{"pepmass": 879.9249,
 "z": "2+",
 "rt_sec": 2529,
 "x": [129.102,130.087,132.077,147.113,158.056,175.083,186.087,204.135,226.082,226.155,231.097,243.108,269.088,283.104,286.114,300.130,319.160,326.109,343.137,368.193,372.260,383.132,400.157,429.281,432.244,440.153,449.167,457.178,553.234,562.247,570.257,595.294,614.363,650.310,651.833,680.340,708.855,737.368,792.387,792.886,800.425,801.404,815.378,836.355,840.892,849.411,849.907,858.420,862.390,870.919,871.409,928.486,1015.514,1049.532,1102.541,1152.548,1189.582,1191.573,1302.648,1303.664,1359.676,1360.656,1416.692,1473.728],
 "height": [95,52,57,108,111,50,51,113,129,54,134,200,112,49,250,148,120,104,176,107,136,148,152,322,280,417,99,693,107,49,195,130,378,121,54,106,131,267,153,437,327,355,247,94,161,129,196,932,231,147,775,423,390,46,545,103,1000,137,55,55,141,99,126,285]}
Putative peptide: (carb)-NQGGGLSSSGAGEGQGPKK
Chance of being right: 99%
Other possibilities: none in contention
Monoisotopic mass: 1757.8293 Da | Precursor mass error: +3.4 ppm | Intensity explained: 73% | Cleavages seen: 14 of 18 | Species: Homo sapiens | Neutral mass: 1757.835 Da
Peak annotations: 129.102 [y1-H2O] | 130.087 [y1-NH3] | 147.113 [y1] | 158.056 [b1] | 186.087 [internal QG] | 226.155 [internal PK] | 243.108 [internal QGG] | 269.088 [b2-NH3] | 286.114 [b2] | 300.130 [internal QGGG] | 326.109 [b3-NH3] | 343.137 [b3] | 372.260 [y3] | 383.132 [b4-NH3] | 400.157 [b4] | 429.281 [y4] | 440.153 [b5-NH3] | 457.178 [b5] | 553.234 [b6-NH3] | 570.257 [b6] | 595.294 [y13++] | 614.363 [y6] | 651.833 [y14++] | 680.340 [y15++] | 708.855 [y16++] | 737.368 [y17++] | 792.387 [y18-H2O++] | 792.886 [y18-NH3++] | 800.425 [y8] | 801.404 [y18++] | 870.919 [precursor-H2O++] | 871.409 [precursor-NH3++] | 928.486 [y10] | 1015.514 [y11] | 1102.541 [y12] | 1189.582 [y13] | 1302.648 [y14] | 1359.676 [y15] | 1416.692 [y16] | 1473.728 [y17]

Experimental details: The sample was prepared from Homo sapiens. Experimental condition: material: cell line; strain: SNU119. The digestion used trypsin. MS/MS fragmentation: HCD.